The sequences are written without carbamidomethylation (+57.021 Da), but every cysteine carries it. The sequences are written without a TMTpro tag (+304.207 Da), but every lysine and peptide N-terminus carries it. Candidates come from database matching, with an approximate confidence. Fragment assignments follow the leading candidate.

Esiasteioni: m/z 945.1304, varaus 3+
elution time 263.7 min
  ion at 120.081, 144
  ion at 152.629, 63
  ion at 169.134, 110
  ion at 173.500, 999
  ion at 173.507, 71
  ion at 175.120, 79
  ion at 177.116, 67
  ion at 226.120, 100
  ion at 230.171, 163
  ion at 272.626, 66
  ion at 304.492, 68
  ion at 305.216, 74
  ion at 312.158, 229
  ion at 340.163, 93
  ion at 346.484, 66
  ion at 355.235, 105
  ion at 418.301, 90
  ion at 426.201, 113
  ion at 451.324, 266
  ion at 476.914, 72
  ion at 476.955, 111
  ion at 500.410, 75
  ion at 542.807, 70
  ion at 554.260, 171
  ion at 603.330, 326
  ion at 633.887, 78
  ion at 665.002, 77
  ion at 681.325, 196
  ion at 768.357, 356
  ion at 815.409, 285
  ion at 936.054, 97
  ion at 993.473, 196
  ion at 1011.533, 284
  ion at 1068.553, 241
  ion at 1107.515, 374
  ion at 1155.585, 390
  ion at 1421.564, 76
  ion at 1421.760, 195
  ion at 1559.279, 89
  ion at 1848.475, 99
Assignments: 120.081 -> imm. F | 175.120 -> y1 | 226.120 -> int. PQ | 305.216 -> cleaved tag | 312.158 -> int. PVD | 340.163 -> int. PQN | 426.201 -> int. NPVD | 603.330 -> y5 | 681.325 -> b3 | 768.357 -> b4 | 815.409 -> y7 | 993.473 -> b6 | 1011.533 -> y9 | 1068.553 -> y10 | 1107.515 -> b7 | 1155.585 -> y11
First choice: TCDSPQNPVDFISGPVPDSPFPR
Estimated probability: 90%
Matched intensity: 51%
Cleavages seen: 10 of 22
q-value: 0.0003
Taxon: Mus musculus

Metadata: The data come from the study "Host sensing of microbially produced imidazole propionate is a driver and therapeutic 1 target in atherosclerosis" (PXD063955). organism=Mus musculus. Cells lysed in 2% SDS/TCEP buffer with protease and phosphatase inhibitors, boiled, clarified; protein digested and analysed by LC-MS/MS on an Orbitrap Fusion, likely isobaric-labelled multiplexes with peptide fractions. The digestion used trypsin. Instrument: Orbitrap Fusion (fragmentation by HCD).